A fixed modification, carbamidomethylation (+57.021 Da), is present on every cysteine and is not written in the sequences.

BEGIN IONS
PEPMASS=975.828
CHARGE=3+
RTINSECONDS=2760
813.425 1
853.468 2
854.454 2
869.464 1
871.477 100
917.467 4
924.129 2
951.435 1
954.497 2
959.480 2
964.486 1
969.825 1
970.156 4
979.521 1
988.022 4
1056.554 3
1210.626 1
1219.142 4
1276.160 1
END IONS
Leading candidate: GVAM[Oxidation]NPVEHPFGGGNH[Oxidation]QHIGKPSTIRR (10%); GVAM[Oxidation]NPVEHPFGGGNHQH[Oxidation]IGKPSTIRR (10%); GVAM[Oxidation]NPVEHP[Oxidation]FGGGNHQHIGKPSTIRR (10%); GVAM[Oxidation]NPVEHPFGGGNHQHIGKP[Oxidation]STIRR (5%); anything else (65%)
The fragments leave the site open.
Neutral mass: 2924.462 Da
Fragment ions (top candidate):
988.02  y18++
1056.55  y19++
1219.14  y22++
1276.16  y23++
951.44  b9
979.52  y18-NH3++
1210.63  y22-NH3++
954.50  precursor-CH4SO+++
969.83  precursor-H2O+++
970.16  precursor-NH3+++

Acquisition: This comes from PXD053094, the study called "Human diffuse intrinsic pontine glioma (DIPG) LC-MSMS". Taxonomy: Homo sapiens. Sample conditions: material: anti-Flag immunoprecipitate from whole-cell lysate; extract: Flag affinity pull-down, SDS-PAGE gel bands. The digesting enzyme was trypsin. MS2 spectra: HCD, acquired on Q Exactive HF.